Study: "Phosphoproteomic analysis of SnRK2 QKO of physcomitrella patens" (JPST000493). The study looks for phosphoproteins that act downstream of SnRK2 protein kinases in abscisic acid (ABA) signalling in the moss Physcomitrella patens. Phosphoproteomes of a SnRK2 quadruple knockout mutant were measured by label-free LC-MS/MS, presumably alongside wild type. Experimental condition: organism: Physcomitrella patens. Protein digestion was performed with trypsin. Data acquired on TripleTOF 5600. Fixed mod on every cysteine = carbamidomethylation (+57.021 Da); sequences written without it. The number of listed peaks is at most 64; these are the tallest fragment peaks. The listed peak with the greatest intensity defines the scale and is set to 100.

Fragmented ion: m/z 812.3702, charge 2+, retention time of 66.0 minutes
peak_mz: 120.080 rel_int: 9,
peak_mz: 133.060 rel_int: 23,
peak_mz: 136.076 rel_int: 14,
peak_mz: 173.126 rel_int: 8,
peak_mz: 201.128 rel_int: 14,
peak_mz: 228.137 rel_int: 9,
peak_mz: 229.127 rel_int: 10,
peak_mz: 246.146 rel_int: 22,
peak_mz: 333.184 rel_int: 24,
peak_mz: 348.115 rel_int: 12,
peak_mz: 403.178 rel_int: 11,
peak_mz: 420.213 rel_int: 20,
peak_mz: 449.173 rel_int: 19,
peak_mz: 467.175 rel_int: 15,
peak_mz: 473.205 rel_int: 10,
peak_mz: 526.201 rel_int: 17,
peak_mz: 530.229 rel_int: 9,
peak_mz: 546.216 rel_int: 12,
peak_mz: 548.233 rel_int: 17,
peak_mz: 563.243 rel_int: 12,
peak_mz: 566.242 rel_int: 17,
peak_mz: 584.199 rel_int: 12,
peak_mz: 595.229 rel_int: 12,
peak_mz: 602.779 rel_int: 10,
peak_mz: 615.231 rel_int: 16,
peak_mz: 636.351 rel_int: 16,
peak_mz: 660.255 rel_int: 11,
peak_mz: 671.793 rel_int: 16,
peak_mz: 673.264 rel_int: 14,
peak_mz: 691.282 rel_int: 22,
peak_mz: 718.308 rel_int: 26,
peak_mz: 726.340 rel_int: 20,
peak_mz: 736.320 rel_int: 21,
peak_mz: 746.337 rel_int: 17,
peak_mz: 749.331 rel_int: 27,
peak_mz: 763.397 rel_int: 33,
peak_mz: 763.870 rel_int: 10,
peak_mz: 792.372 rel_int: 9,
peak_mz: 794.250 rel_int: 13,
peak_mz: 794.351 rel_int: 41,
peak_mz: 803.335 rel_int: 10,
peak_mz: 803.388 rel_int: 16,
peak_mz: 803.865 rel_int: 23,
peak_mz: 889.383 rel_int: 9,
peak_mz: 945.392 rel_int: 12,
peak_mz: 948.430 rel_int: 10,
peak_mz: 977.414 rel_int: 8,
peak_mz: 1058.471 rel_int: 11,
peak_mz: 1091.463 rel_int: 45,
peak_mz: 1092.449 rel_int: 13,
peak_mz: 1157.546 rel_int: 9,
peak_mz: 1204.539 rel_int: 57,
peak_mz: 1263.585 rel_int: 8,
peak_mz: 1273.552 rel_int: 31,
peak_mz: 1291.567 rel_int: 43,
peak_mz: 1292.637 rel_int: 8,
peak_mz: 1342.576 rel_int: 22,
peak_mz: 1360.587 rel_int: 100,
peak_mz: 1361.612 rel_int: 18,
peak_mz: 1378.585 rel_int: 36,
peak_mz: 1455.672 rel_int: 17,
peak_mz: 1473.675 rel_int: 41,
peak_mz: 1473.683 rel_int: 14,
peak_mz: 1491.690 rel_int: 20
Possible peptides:
1. DSYTVIHCDLSSLN	very high, 99%
PTMs: only the fixed ones
Theoretical neutral mass: 1622.7246 Da
Bonds covered: 8 of 13
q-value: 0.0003
Precursor neutral mass: 1622.726 Da
Cleavage: one end was not made by the enzyme
Fragment ions: y1 (133.06), imm. Y (136.08), y2 (246.15), b3-H2O (348.12), y4-NH3 (403.18), y4 (420.21), b4-H2O (449.17), b4 (467.18), y8++ (473.21), b9++ (546.22), b5-H2O (548.23), b5 (566.24), b10++ (602.78), b13++ (746.34), p-NH3++ (803.87), y8 (945.39), b9 (1091.46), y10 (1157.55), b10 (1204.54), b11-H2O (1273.55), b11 (1291.57), b12-H2O (1360.59), b12 (1378.59), b13-H2O (1473.68), b13 (1491.69)